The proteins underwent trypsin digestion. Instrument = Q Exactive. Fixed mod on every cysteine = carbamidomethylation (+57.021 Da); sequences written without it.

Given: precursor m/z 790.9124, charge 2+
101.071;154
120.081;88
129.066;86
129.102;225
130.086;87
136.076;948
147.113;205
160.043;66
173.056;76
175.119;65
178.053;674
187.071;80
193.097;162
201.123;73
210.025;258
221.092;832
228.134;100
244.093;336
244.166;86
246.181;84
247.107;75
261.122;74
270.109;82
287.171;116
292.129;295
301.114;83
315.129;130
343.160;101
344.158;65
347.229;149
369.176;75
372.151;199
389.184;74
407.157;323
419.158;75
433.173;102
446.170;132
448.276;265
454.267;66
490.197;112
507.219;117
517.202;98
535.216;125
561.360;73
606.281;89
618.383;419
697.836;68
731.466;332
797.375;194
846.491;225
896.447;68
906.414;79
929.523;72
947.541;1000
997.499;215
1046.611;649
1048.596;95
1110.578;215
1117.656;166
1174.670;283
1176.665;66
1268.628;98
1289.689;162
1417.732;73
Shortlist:
#1 YGADGAVTDIGLTTVK - firm
Mods: none
Formula: C69H113N17O25
Mass error: +0.6 ppm
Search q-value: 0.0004
Precursor neutral mass: 1579.810 Da
Order not fixed by the main ion series: Y1-G2
Fragment ions:
101.071;154 GA-CO internal
120.081;88 unknown
129.066;86 GA internal
129.102;225 y1-H2O
130.086;87 y1-NH3
136.076;948 imm Y
147.113;205 y1
160.043;66 unknown
173.056;76 DG internal
175.119;65 unknown
178.053;674 unknown
187.071;80 AD internal
193.097;162 a2
201.123;73 VT internal
210.025;258 unknown
221.092;832 b2
228.134;100 GAV internal
244.093;336 GAD internal
244.166;86 unknown
246.181;84 y2
247.107;75 unknown
261.122;74 unknown
270.109;82 unknown
287.171;116 unknown
292.129;295 b3
301.114;83 GADG internal
315.129;130 ADGA internal
343.160;101 DGAV internal
344.158;65 unknown
347.229;149 y3
369.176;75 unknown
372.151;199 unknown
389.184;74 unknown
407.157;323 b4
419.158;75 unknown
433.173;102 unknown
446.170;132 b5-H2O
448.276;265 y4
454.267;66 unknown
490.197;112 unknown
507.219;117 a6
517.202;98 b6-H2O
535.216;125 b6
561.360;73 y5
606.281;89 unknown
618.383;419 y6
697.836;68 unknown
731.466;332 y7
797.375;194 unknown
846.491;225 y8
896.447;68 unknown
906.414;79 unknown
929.523;72 y9-H2O
947.541;1000 y9
997.499;215 unknown
1046.611;649 y10
1048.596;95 unknown
1110.578;215 unknown
1117.656;166 y11
1174.670;283 y12
1176.665;66 unknown
1268.628;98 unknown
1289.689;162 y13
1417.732;73 unknown